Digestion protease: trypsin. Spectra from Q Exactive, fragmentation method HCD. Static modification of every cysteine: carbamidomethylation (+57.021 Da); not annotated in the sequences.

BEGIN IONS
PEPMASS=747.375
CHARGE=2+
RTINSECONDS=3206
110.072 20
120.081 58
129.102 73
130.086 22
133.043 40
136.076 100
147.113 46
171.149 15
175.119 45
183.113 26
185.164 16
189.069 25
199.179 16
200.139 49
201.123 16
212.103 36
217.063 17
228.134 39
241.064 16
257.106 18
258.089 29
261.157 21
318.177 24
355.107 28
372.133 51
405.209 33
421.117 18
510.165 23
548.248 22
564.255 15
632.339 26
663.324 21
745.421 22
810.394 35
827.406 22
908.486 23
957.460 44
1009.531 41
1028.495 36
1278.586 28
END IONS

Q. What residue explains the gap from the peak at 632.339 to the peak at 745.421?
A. Gap 113.082: leucine or isoleucine (L/I), residue mass 113.084.

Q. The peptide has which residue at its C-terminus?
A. Lysine, symbol K.

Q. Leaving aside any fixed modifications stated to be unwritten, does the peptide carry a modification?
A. No, nothing to report.

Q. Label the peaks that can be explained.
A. 147.113 -> y1 | 261.157 -> y2 | 318.177 -> y3 | 405.209 -> y4 | 632.339 -> y6 | 745.421 -> y7 | 908.486 -> y8 | 1009.531 -> y9 | 258.089 -> b2 | 372.133 -> b3 | 129.102 -> y1-H2O | 130.086 -> y1-NH3 | 355.107 -> b3-NH3 | 133.043 -> a1 | 183.113 -> internal-LS-H2O | 200.139 -> internal-NL-CO | 201.123 -> internal-LS | 212.103 -> internal-PN | 228.134 -> internal-NL | 136.076 -> Imm-Y

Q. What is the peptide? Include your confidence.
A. CPNLTYLNLSGNK (confidence 99%)

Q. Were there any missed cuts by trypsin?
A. The peptide contains none.

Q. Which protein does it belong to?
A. Acidic leucine-rich nuclear phosphoprotein 32 family member E (ANP32E, Q9BTT0), residues 87 to 99.

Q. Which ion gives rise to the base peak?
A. The ion Imm-Y gives the peak at m/z 136.076; it corresponds to the immonium ion of tyrosine.

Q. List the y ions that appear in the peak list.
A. y1, y2, y3, y4, y6, y7, y8 and y9.